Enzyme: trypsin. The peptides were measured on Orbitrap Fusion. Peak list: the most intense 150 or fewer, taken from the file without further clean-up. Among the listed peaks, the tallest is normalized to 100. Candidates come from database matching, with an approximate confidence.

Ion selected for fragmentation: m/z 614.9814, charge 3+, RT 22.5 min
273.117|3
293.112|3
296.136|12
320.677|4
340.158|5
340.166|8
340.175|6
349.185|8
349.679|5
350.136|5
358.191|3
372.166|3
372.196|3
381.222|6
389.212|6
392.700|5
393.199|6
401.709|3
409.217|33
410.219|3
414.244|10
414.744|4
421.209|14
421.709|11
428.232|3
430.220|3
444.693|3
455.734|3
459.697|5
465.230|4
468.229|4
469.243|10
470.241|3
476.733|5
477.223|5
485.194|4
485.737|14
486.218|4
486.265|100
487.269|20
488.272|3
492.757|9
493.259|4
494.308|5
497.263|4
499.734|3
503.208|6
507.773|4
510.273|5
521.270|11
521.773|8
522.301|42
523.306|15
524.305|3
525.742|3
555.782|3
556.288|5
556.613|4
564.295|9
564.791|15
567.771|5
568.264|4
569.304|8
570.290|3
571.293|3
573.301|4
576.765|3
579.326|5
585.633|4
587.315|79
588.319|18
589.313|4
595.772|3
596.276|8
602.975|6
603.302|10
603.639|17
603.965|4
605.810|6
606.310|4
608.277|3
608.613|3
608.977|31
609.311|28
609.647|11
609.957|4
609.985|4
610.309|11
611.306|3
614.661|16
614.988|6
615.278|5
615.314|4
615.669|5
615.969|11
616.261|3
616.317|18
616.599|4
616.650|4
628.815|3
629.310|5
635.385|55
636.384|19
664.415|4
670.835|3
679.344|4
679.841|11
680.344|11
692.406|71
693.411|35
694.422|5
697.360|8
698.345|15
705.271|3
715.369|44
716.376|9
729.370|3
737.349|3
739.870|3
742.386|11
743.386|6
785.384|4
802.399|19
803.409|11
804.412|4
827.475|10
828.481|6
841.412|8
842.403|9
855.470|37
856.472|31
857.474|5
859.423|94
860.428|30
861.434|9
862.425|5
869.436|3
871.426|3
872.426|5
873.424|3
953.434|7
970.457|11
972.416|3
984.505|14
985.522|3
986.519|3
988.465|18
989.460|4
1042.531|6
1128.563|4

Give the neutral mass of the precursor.
Applying (m/z − 1.00728) × 3 yields 1841.922 Da.

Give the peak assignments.
y3 389.212
y4 486.265
y5 587.315
y6 715.369
y6++ 358.191
y7 802.399
y7++ 401.709
y8 859.423
y8++ 430.220
y9 988.465
b3 296.136
b4 409.217
b5 522.301
b6 635.385
b7 692.406
b8 855.470
b9 984.505
b9++ 492.757
b10++ 521.270
b11 1128.563
b11++ 564.791
b12++ 628.815
b13++ 679.344
y4-NH3 469.243
y5-H2O 569.304
y5-NH3 570.290
y6-H2O 697.360
y6-NH3 698.345
y6-H2O++ 349.185
y6-NH3++ 349.679
y7-NH3 785.384
y7-H2O++ 392.700
y8-H2O 841.412
y8-NH3 842.403
y8-H2O++ 421.209
y9-H2O 970.457
y9-H2O++ 485.737
y9-NH3++ 486.218
y11-H2O++ 595.772
b11-H2O++ 555.782
a4 381.222
a5 494.308
a7 664.415
a8 827.475
parent-H2O+++ 608.977
internal GSQ 273.117
internal YE 293.112
internal PNQ 340.158
internal GYE 350.136
b4 iso1 410.219
y8-H2O++ iso1 421.709
y4 iso1 487.269
y4 iso2 488.272
b9++ iso1 493.259
b10++ iso1 521.773
b5 iso1 523.306
b5 iso2 524.305
b11-H2O++ iso1 556.288
y5 iso1 588.319
parent-H2O+++ iso1 609.311
parent-H2O+++ iso2 609.647
parent-H2O+++ iso3 609.985
b6 iso1 636.384
b7 iso1 693.411
y6 iso1 716.376
y7 iso1 803.409
y7 iso2 804.412
a8 iso1 828.481
b8 iso1 856.472
b8 iso2 857.474
y8 iso1 860.428
y8 iso2 861.434
y9 iso1 989.460

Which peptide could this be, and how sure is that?
ASHILIGYEGSQTPNQK
Estimated probability: 99%

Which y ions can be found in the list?
y3, y4, y5, y6, y7, y8 and y9.

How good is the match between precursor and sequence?
-2.6 ppm, based on a calculated m/z of 614.9830.

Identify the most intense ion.
The signal at m/z 486.265 corresponds to y4, namely the last 4 residues (PNQK), charge 1+.

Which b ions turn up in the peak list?
b3, b4, b5, b6, b7, b8, b9, b10, b11, b12 and b13.